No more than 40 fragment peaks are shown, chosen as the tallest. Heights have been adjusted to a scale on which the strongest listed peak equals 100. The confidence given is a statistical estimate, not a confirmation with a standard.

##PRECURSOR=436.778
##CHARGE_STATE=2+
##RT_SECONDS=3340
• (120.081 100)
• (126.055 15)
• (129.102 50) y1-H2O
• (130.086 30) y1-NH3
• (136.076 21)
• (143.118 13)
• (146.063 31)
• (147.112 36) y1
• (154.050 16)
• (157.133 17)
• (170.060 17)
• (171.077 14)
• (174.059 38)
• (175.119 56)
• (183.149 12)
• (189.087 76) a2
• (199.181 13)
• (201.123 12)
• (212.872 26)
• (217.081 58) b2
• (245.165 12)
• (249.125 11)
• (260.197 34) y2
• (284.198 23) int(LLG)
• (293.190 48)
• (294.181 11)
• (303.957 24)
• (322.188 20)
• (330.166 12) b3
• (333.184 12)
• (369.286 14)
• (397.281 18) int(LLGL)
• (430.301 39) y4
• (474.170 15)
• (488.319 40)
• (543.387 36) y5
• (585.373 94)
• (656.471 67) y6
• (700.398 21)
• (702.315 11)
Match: SELLGLLK (prob. 0.99)
Formula: C40H73N9O12
Protein match: Ras association domain-containing protein 4 (RASSF4, Q9H2L5)
Protein positions: 22-29
Species: Homo sapiens
Stretches of unproven order: S1-E2, G5-L6

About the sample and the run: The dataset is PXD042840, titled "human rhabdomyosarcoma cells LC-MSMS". Material from Homo sapiens was analysed. Sample details: strain: RD cell line; EV-A71 strain H; material: cells; medium: DMEM with 2% FBS; treatment: EV-A71 infection + vehicle (PBS); dose: MOI 0.01; time: 24 h. The enzyme used for digestion was trypsin. How were the spectra acquired? On Q Exactive HF, using HCD.